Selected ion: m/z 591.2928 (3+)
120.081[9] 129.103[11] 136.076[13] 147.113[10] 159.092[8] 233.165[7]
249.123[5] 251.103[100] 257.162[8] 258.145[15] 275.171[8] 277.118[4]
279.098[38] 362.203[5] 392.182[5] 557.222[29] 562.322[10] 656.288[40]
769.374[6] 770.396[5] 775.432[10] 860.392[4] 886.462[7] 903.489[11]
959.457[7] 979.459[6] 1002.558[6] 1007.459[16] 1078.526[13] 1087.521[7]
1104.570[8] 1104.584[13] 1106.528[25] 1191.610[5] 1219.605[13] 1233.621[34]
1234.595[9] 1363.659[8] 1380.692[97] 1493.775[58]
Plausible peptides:
1) DYIFETDRPNFVQK: 90%
Chemical formula: C81H118N20O25
Calculated monoisotopic mass: 1770.8577 Da
Explained intensity: 63%
From protein: Coiled-coil domain-containing protein 93 (LOC113496678, A0A7E5VTW2)
Species: Trichoplusia ni
Precursor neutral mass: 1770.857 Da
Order not fixed by the main ion series: D1-Y2, T6-V12
Fragment annotation: 120.08 -> F immonium | 129.10 -> y1-H2O | 136.08 -> Y immonium | 147.11 -> y1 | 249.12 -> internal FE-CO | 251.10 -> a2 | 257.16 -> y2-H2O | 258.15 -> y2-NH3 | 275.17 -> y2 | 277.12 -> internal FE | 279.10 -> b2 | 392.18 -> b3 | 1104.58 -> y9 | 1233.62 -> y10 | 1363.66 -> y11-NH3 | 1380.69 -> y11 | 1493.78 -> y12

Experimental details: The study covers Spodoptera frugiperda and Trichoplusia ni. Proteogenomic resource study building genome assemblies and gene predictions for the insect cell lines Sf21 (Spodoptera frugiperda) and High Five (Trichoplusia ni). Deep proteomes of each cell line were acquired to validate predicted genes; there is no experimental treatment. Experimental condition: strain: High Five; material: cells; extract: tryptic peptides, high pH reversed-phase prefractionated; method: MaxQuant Andromeda peak list, HCD FTMS. The enzyme used for digestion was trypsin. Fragment peaks have been charge-reduced to 1+ wherever their charge could be determined.